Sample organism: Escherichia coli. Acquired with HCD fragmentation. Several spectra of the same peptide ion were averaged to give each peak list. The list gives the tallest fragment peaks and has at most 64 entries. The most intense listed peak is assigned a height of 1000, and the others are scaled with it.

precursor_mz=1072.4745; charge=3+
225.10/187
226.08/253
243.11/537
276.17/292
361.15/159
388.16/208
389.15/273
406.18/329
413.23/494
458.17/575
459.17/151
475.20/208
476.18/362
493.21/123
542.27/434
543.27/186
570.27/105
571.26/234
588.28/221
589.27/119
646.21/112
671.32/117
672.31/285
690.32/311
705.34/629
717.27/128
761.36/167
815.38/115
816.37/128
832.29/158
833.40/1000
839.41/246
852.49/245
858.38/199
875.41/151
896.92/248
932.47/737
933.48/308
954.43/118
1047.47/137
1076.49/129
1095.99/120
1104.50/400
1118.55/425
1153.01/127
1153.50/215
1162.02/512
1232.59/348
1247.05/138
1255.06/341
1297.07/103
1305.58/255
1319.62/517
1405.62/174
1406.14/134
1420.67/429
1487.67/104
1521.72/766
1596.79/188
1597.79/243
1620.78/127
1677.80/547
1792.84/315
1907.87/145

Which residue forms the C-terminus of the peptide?
Arginine, R.

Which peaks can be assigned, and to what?
ion	m/z
y2	276.17
y3	413.23
y4	542.27
y5	705.34
y6	833.40
y7	932.47
y8	1118.55
y9	1232.59
y10	1319.62
y11	1420.67
y12	1521.72
y12(2+)	761.36
y13	1620.78
y14	1677.80
y14(2+)	839.41
y15	1792.84
y15(2+)	896.92
y16	1907.87
y16(2+)	954.43
y17(2+)	1047.47
y19(2+)	1104.50
y20(2+)	1162.02
y21(2+)	1255.06
y22(2+)	1305.58
b2	243.11
b3	406.18
b4	493.21
y6-H2O	815.38
y6-NH3	816.37
y19-NH3(2+)	1095.99
y20-H2O(2+)	1153.01
y20-NH3(2+)	1153.50
y22-NH3(2+)	1297.07
b2-H2O	225.10
b2-NH3	226.08
b3-H2O	388.16
b3-NH3	389.15
b4-H2O	475.20
b4-NH3	476.18
b5-H2O	588.28
b6-NH3	690.32
b7-H2O	875.41
y4+i	543.27
y7+i	933.48

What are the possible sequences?
QNYSLTWN(deam)GGWDN(deam)GVTTSNWVQYEHTR
Probability correct: 0.99
Other candidates: none found

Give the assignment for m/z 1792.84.
m/z 1792.84, ion y15, the last 15 residues (NGVTTSNWVQYEHTR), charge 1+.

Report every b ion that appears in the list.
b2, b3 and b4.

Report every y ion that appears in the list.
y2, y3, y4, y5, y6, y7, y8, y9, y10, y11, y12, y13, y14, y15, y16, y17, y19, y20, y21 and y22.

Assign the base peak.
You are looking at y6 at m/z 833.40, which corresponds to the last 6 residues (QYEHTR), charge 1+.